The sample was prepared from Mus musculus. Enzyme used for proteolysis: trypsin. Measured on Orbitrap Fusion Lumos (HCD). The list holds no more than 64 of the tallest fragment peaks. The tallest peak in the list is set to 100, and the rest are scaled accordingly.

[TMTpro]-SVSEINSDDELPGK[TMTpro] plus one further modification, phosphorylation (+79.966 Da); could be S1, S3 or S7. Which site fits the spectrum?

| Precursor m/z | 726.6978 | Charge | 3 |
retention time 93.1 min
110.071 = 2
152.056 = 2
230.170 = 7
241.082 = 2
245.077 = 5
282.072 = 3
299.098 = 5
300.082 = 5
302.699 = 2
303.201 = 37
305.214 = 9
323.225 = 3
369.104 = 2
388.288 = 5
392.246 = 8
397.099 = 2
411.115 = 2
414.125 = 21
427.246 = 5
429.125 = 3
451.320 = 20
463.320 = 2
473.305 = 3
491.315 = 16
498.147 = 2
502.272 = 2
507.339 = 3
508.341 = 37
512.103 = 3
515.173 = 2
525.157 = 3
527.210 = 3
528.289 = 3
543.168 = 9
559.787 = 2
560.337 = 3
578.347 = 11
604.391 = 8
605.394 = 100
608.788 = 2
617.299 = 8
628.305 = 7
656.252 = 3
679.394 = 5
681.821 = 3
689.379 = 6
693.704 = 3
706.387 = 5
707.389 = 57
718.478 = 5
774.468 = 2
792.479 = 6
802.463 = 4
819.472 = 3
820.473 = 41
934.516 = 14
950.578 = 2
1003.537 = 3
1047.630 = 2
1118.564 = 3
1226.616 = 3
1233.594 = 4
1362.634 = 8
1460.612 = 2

The observation of b4 at 707.389, b5 at 820.473 and b6 at 934.516 is consistent with S7 and inconsistent with S3. Fits S7, not S1: b4 at 707.389, b5 at 820.473 and b6 at 934.516. Localized to S7: [TMTpro]-SVSEINS[Phospho]DDELPGK[TMTpro].

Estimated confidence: 99%
Fragment annotation: 245.077 is int(DE) | 303.201 is y3^2 | 305.214 is whole tag | 392.246 is b1 | 451.320 is y1 | 463.320 is a2 | 473.305 is b2-H2O | 491.315 is b2 | 508.341 is y2 | 512.103 is int(NS[Phospho]DD) | 560.337 is b3-H2O | 578.347 is b3 | 605.394 is y3 | 679.394 is a4 | 689.379 is b4-H2O | 707.389 is b4 | 718.478 is y4 | 792.479 is a5 | 802.463 is b5-H2O | 820.473 is b5 | 934.516 is b6 | 1003.537 is b7-H3PO4 | 1118.564 is b8-H3PO4 | 1233.594 is b9-H3PO4 | 1362.634 is b10-H3PO4 | 1460.612 is b10